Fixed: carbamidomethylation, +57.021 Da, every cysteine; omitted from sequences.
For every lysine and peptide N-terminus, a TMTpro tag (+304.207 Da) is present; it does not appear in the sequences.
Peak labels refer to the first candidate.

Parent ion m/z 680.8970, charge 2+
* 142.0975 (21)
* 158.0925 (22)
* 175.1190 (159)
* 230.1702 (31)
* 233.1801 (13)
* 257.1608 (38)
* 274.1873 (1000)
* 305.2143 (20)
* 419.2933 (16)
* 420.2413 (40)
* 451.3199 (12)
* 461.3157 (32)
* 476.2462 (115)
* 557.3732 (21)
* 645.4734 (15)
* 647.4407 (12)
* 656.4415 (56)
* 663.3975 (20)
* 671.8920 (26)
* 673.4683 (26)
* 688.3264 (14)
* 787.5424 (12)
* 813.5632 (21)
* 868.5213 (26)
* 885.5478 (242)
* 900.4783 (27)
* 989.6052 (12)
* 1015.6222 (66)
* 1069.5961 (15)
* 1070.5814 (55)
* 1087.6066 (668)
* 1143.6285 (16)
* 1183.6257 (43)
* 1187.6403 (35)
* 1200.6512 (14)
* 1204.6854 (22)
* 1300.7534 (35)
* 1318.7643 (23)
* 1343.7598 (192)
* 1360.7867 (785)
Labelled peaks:
y1+ +R 175.1190
y2+ +V 274.1873
y4+ +SD 476.2462
y6+ +PD 688.3264
y8+ +LV 900.4783
b1+ +R 461.3157
b3+ +LV 673.4683
b5+ +PD 885.5478
b7+ +SD 1087.6066
y1-NH3+ 158.0925
y2-NH3+ 257.1608
b2-NH3+ 557.3732
b3-NH3+ 656.4415
b5-NH3+ 868.5213
b7-H2O+ 1069.5961
b7-NH3+ 1070.5814
a3+ 645.4734
parent-H2O++ 671.8920
parent+ 1360.7867
tag ion 305.2143
Candidates, best first:
1) RLVPDSDVR (confidence 0.99)
Calculated monoisotopic mass: 1359.7795 Da
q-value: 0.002
Neutral mass: 1359.779 Da
Order not shown by the fragments: L2-V3, P4-D5, S6-D7

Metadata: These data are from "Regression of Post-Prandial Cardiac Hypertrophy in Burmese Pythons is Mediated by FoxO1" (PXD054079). Source organism: Python bivittatus. For digestion, trypsin was used. Acquired on Q Exactive HF-X. Note that fragments of known charge are reported as if singly charged.